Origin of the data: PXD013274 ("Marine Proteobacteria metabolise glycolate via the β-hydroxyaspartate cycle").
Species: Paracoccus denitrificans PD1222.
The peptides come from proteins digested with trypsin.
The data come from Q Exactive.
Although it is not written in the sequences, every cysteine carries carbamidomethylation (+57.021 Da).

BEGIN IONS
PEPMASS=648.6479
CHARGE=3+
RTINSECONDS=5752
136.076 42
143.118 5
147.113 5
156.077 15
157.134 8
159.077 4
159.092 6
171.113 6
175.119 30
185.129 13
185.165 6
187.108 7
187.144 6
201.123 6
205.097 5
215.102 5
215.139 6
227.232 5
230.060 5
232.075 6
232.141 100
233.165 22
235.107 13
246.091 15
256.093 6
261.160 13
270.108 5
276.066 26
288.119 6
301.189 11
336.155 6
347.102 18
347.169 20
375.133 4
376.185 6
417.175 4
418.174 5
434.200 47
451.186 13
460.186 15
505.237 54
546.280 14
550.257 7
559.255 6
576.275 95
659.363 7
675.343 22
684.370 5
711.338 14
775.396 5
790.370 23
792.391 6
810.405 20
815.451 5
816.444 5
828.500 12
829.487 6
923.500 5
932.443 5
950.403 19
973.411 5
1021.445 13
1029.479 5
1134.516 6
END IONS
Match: LFDTAYVLACDVAASDGR (90%)
Modifications: only the fixed ones
Elemental formula: C84H130N22O29S
Calculated monoisotopic mass: 1942.9095 Da
Matched intensity: 79%
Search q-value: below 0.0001
Source protein: Co-chaperone DjlA N-terminal domain-containing protein (Pden_1320, A1B1N1)
Assignments: 136.076 -> imm. Y, 143.118 -> VA-CO internal, 157.134 -> LA-CO internal, 159.077 -> AS internal, 171.113 -> VA internal, 175.119 -> y_1+, 185.129 -> LA internal, 187.108 -> DV-CO internal, 215.102 -> DV internal, 232.075 -> AC internal, 232.141 -> y_2+, 233.165 -> a_2+, 235.107 -> AY internal, 261.160 -> b_2+, 270.108 -> DTA-H2O internal, 276.066 -> CD internal, 288.119 -> DTA internal, 336.155 -> TAY internal, 347.102 -> ACD internal, 347.169 -> y_3+, 375.133 -> CDV internal, 376.185 -> b_3+, 417.175 -> y_4-NH3+, 434.200 -> y_4+, 451.186 -> DTAY internal, 460.186 -> LACD internal, 505.237 -> y_5+, 576.275 -> y_6+, 675.343 -> y_7+, 711.338 -> b_6+, 790.370 -> y_8+, 792.391 -> b_7-H2O+, 810.405 -> b_7+, 950.403 -> y_9+, 1021.445 -> y_10+, 1134.516 -> y_11+